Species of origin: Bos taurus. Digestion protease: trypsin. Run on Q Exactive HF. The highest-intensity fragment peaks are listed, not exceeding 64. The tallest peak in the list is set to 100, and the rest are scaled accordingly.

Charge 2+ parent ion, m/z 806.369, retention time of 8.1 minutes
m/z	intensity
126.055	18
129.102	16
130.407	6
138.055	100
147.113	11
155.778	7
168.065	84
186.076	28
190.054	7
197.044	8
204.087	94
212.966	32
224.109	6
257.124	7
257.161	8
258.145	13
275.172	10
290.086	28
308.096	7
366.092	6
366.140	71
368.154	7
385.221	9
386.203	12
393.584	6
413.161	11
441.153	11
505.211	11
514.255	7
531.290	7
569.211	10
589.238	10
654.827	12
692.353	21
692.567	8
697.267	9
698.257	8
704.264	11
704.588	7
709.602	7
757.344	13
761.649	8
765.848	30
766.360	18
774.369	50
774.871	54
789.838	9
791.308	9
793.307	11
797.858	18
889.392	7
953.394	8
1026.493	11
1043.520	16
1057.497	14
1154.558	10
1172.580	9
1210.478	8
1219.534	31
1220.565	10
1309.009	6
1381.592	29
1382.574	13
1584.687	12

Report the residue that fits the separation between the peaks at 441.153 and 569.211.
The observed gap, 128.058, agrees with the residue mass of glutamine (Q), 128.059.

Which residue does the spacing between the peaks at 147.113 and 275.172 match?
The gap amounts to 128.059; the matching residue is glutamine (Q) at residue mass 128.059.

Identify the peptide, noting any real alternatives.
(+42.01)-M(+15.99)NHQQQQQQQQK (firm, 99%)

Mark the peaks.
y1-H2O 129.102; y1 147.113; b1 190.054; y2-H2O 257.161; y2-NH3 258.145; y2 275.172; y3-H2O 385.221; y3-NH3 386.203; b6++ 413.161; b3 441.153; y4-NH3 514.255; y4 531.290; b4 569.211; y10++ 654.827; b5 697.267; precursor-CH4SO++ 774.369; precursor-CH4SO++ iso1 774.871; precursor-NH3++ 797.858; b7-CH4SO 889.392; b7 953.394; y8-NH3 1026.493; y8 1043.520; y9-NH3 1154.558

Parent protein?
Ubiquitin carboxyl-terminal hydrolase 7 (USP7, A0AAA9S7W6), residues 1 to 12.

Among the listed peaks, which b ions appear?
b1, b3, b4, b5, b6 and b7.